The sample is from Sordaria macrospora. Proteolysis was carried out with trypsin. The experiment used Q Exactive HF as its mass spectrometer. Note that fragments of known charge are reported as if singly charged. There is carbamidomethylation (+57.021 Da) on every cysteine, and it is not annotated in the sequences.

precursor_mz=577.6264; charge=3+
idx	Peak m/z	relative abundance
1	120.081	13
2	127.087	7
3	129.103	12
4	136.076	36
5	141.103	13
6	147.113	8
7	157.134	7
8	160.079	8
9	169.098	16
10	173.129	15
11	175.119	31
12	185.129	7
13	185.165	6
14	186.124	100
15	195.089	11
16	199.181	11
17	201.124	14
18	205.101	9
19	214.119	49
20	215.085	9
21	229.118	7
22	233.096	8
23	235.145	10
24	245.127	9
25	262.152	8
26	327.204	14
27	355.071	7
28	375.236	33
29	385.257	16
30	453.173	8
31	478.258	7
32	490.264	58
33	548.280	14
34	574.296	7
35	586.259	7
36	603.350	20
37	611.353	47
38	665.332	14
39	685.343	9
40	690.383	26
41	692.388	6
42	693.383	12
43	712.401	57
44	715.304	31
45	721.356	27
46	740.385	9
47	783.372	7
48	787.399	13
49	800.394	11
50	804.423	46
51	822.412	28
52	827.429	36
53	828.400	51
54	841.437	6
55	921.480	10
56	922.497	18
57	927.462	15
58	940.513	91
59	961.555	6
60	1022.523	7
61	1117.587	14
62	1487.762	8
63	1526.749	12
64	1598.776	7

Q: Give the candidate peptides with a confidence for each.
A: {"YVGHEEIVNSLDISR": "99%"}

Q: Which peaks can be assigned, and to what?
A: [(136.076, "imm(Y)"), (175.119, "y1"), (229.118, "b4++"), (235.145, "a2"), (245.127, "b2-H2O"), (262.152, "y2"), (327.204, "int IVN"), (375.236, "y3"), (453.173, "int GHEE"), (490.264, "y4"), (586.259, "b5"), (603.350, "y5"), (690.383, "y6"), (715.304, "b6"), (787.399, "y7-NH3"), (800.394, "a7"), (804.423, "y7"), (828.400, "b7"), (927.462, "b8")]

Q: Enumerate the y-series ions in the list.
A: y1, y2, y3, y4, y5, y6 and y7.